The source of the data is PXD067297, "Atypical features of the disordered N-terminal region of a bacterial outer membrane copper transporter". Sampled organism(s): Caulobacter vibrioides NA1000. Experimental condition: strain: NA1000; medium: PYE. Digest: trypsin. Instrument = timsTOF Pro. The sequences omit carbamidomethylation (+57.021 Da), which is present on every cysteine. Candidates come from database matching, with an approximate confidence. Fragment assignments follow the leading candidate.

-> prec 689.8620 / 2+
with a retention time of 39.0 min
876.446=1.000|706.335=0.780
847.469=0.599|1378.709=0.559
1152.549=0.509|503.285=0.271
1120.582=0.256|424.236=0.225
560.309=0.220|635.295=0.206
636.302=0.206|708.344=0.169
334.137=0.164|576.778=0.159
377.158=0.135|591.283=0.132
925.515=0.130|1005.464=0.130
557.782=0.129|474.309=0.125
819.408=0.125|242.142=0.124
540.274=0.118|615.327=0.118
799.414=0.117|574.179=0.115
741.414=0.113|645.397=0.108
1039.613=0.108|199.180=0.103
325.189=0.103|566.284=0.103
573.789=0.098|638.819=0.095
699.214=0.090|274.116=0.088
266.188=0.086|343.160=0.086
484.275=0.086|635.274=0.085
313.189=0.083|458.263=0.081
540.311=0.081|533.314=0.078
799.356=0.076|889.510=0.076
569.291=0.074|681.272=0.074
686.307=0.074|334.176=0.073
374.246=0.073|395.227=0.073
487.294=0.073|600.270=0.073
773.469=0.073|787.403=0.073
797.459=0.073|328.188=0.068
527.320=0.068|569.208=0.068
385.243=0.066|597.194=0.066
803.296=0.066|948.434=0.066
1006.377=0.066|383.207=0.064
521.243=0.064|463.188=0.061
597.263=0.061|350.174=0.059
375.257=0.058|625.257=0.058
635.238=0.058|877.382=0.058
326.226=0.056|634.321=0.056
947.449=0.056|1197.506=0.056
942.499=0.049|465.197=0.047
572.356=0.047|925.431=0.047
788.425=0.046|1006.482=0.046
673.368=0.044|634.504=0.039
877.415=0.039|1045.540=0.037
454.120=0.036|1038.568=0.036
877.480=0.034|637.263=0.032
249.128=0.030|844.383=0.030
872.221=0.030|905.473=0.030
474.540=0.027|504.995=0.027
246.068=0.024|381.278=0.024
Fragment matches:
- 635.30: y7
- 706.34: y8 +A
- 819.41: y9 +L
- 876.45: y10 +G
- 1152.55: y12 +FE
- 576.78: y12^2
- 374.25: b3 +LIF
- 503.29: b4 +E
- 560.31: b5 +G
- 199.18: a2
- 1378.71: precursor
- 334.14: int FEG
Candidate peptides:
* LIFEGLAGSDATGK 90%
Mods: none
Molecular formula: C61H99N15O21
Calculated monoisotopic mass: 1377.7140 Da
Share of listed intensity explained: 36%
Cleavages seen: 6 of 13
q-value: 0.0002
Species: Caulobacter vibrioides
Measured neutral mass: 1377.709 Da